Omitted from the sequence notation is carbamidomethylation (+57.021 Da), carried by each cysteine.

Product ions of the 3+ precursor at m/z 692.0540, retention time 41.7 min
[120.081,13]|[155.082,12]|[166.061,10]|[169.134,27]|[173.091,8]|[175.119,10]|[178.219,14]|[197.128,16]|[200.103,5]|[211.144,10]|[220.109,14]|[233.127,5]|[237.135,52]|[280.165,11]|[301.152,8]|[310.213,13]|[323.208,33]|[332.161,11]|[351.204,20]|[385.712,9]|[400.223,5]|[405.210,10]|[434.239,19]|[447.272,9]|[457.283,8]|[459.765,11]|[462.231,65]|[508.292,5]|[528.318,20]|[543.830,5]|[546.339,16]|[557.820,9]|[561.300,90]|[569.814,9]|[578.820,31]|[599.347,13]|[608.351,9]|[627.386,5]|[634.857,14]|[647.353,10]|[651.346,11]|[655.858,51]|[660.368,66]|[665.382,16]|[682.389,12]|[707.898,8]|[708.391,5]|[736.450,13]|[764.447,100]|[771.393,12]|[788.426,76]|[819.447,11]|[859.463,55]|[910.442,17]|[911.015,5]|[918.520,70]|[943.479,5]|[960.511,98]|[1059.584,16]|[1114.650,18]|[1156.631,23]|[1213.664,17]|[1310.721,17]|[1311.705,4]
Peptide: HPLVFAPGVPVTAQVVGTER - 99%
Modified residues: none
Formula: C95H152N26O26
Calculated monoisotopic mass: 2073.1371 Da
Mass error: +1.5 ppm
Backbone bonds with an ion: 13 of 19
Observed mass: 2073.140 Da
Assignments: 120.081 [immonium F], 155.082 [internal PG], 169.134 [internal VP-28], 173.091 [internal TA], 175.119 [y1], 197.128 [internal VP], 200.103 [internal AQ], 211.144 [internal PL], 301.152 [internal TAQ], 310.213 [internal PLV], 351.204 [internal PGVP], 385.712 [y7-18^2], 400.223 [internal VTAQ], 405.210 [y3], 447.272 [b4], 457.283 [internal PLVF], 459.765 [b9^2], 462.231 [y4], 508.292 [b10^2], 528.318 [internal PLVFA], 557.820 [b11^2], 561.300 [y5], 569.814 [y11-18^2], 578.820 [y11^2], 599.347 [b12-18^2], 608.351 [b12^2], 634.857 [b13-18^2], 660.368 [y6], 665.382 [b6], 707.898 [b14^2], 708.391 [b14^2 isotope], 771.393 [y7-17], 788.426 [y7], 819.447 [b8], 859.463 [y8], 918.520 [b9], 943.479 [y9-17], 960.511 [y9], 1059.584 [y10], 1114.650 [b11], 1156.631 [y11]

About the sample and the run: The sample: run type: standard; material: synthetic tryptic peptide pool. Instrument = Orbitrap Fusion ETD; fragmentation = HCD. Sample: chemically synthesised peptides.